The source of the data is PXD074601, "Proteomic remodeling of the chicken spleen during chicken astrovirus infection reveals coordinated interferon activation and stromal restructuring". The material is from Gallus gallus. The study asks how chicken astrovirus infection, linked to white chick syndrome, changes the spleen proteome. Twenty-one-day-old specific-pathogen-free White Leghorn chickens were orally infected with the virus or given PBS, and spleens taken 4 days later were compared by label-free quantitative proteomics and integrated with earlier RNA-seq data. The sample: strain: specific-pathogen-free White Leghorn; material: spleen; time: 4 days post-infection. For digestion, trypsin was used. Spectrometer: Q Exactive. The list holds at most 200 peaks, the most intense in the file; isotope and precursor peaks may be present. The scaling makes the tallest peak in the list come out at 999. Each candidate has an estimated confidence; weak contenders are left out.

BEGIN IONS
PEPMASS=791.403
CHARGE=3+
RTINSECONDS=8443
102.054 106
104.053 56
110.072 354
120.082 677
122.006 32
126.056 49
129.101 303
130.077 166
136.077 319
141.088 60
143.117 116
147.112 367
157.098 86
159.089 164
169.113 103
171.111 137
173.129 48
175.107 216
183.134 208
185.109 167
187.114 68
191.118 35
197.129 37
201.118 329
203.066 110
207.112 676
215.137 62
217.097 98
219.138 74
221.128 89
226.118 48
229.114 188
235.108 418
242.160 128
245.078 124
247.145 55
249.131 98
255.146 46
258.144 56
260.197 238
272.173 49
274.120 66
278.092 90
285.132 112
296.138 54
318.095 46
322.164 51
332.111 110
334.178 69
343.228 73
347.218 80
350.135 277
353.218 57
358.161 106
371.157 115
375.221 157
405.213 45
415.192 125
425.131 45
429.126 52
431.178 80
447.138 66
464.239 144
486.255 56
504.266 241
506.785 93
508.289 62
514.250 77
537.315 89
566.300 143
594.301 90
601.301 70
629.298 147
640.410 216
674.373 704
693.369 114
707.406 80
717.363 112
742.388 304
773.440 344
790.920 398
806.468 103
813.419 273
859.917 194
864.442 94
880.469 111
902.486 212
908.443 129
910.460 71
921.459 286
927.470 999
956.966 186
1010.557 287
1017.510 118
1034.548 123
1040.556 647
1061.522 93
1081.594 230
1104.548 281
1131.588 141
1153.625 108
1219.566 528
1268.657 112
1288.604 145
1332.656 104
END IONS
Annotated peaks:
m/z 147.112: y1
m/z 260.197: y2
m/z 375.221: y3
m/z 504.266: y4
m/z 674.373: y6
m/z 773.440: y7
m/z 902.486: y8
m/z 1017.510: y9
m/z 1104.548: y10
m/z 1219.566: y11
m/z 1332.656: y12
m/z 235.108: b2
m/z 334.178: b3
m/z 405.213: b4
m/z 629.298: b6
m/z 742.388: b7
m/z 813.419: b8
m/z 927.470: b9
m/z 464.239: b9++
m/z 1040.556: b10
m/z 1153.625: b11
m/z 1268.657: b12
m/z 129.101: y1-H2O
m/z 486.255: y4-H2O
m/z 217.097: b2-H2O
m/z 207.112: a2
m/z 143.117: internal-VA-CO
m/z 157.098: internal-VG
m/z 171.111: internal-VA
m/z 203.066: internal-DS
m/z 245.078: internal-DE
m/z 247.145: internal-FV
m/z 258.144: internal-VAS
m/z 296.138: internal-ASH
m/z 318.095: internal-DSD
m/z 332.111: internal-SDE
m/z 358.161: internal-IED
m/z 431.178: internal-LDSD
m/z 447.138: internal-DSDE
m/z 102.054: Imm-E
m/z 110.072: Imm-H
m/z 120.082: Imm-F
Suggested sequence: SFVASHIANILDSDEVGIEDLK
Confidence in the match: very high
PTMs: none
Elemental formula: C104H166N26O37
Matched intensity: 56%
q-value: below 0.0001
From protein: Apolipoprotein B (APOB, A0A8V0XV56)
Protein positions: 583-604